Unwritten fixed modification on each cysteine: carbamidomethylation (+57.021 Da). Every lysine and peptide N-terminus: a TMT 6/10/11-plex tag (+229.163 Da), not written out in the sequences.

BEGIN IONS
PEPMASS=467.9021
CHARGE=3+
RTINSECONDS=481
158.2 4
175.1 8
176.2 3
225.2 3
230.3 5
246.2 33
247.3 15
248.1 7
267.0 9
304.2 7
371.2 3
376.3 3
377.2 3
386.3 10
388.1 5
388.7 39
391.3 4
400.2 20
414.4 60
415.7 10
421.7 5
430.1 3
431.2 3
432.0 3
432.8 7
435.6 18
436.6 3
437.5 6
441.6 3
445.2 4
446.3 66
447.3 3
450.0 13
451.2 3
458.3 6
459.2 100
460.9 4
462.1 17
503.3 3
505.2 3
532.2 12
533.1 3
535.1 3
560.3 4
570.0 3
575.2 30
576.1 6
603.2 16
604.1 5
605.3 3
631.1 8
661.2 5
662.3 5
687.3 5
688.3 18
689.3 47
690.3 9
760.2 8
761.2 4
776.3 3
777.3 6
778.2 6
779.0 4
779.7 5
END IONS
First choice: TEDSHAAQSAR 99%
PTMs: only the fixed ones | Elemental formula: C53[13C]4H93N18[15N]O22 | Calculated mass: 1400.6847 Da | Share of listed intensity explained: 30% | From protein: Leucine-rich repeat neuronal protein 3 (Lrrn3, Q8CBC6) | Residues: 560-570 | Species: Mus musculus | Residues whose order the peaks leave open: T1-D3, S4-H5, A7-S9
Fragment matches: 175.1 [y1]; 246.2 [y2]; 267.0 [y5^2]; 400.2 [b5^2]; 414.4 [y8^2]; 435.6 [b6^2]; 532.2 [y5]; 533.1 [y5 13C]; 575.2 [b3]; 576.1 [b3 13C]; 603.2 [y6]; 604.1 [y6 13C]

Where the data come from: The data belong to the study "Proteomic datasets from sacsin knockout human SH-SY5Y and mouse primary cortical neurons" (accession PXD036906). Sample source (organism): Mus musculus. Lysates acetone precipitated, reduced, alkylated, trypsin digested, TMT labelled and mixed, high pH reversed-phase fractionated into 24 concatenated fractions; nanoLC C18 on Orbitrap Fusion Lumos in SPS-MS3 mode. The proteins underwent trypsin digestion. Ions fragmented via CID. Low-resolution MS/MS; allow 0.5 m/z on fragment masses.